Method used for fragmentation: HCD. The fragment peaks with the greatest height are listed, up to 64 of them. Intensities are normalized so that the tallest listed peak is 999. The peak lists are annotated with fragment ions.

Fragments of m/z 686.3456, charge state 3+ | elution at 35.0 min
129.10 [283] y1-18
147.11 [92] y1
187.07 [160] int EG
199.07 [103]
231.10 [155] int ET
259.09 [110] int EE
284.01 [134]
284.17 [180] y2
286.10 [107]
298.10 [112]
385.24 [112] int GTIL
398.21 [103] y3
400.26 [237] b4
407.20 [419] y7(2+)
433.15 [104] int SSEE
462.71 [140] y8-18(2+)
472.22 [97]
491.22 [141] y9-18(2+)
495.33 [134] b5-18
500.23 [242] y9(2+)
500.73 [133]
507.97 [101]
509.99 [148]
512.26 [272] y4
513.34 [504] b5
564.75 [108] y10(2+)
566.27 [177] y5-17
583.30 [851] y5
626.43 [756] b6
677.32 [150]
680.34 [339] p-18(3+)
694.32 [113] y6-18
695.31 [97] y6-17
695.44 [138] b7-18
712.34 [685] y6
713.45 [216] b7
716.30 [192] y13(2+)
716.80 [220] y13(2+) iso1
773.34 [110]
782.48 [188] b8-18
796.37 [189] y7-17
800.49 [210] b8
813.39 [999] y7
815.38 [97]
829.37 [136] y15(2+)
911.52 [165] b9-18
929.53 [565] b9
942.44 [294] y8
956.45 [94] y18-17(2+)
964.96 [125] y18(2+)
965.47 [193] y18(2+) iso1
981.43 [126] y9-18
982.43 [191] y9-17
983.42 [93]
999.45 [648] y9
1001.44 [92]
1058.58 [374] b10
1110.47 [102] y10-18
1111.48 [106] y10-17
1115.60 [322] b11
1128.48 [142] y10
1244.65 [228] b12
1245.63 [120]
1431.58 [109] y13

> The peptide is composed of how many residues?
The peptide has 19 residues.

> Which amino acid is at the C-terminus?
Lysine (K).

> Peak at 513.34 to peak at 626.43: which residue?
Spacing 113.09 -> leucine or isoleucine (L/I), residue mass 113.08.

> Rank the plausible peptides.
  KGTILISSEEGETEANNHK | almost certain, 99%